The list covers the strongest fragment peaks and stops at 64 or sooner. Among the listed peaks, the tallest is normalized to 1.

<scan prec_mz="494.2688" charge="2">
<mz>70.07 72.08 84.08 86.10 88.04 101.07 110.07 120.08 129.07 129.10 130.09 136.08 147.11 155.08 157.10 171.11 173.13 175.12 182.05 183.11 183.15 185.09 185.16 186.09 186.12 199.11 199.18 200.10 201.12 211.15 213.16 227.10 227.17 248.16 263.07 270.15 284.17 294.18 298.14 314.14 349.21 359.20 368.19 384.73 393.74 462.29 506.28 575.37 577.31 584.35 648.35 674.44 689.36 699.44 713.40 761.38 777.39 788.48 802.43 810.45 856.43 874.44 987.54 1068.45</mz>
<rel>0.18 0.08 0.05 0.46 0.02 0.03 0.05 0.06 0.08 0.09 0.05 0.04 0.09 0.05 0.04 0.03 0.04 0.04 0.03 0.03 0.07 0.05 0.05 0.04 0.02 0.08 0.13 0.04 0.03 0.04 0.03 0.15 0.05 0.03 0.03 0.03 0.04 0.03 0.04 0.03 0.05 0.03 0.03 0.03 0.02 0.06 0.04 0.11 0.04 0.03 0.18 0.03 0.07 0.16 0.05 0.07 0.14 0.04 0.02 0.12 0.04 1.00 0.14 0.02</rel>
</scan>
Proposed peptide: IPEAALM[Oxidation]AR
Match confidence: 99%
Modifications: oxidation on M7
Elemental formula: C42H74N12O13S
Error: +1.2 ppm
Assigned peaks: immonium P 70.07; immonium L/I 86.10; y1 175.12; a2 183.15; int(PE-CO) 199.11; b2 211.15; int(PE) 227.10; int(PEA) 298.14; y4 506.28; y5 577.31; y6-CH4SO 584.35; y6 648.35; y7-CH4SO 713.40; y7 777.39; y8-CH4SO 810.45; y8-H2O 856.43; y8 874.44

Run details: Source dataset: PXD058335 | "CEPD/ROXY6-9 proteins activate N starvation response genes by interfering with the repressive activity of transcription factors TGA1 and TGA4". The sample under study is from Arabidopsis thaliana. Digestion protease: trypsin. Instrument | Q Exactive HF. Peaks come from MaxQuant's processed lists, in which most multiply charged fragments are given as 1+.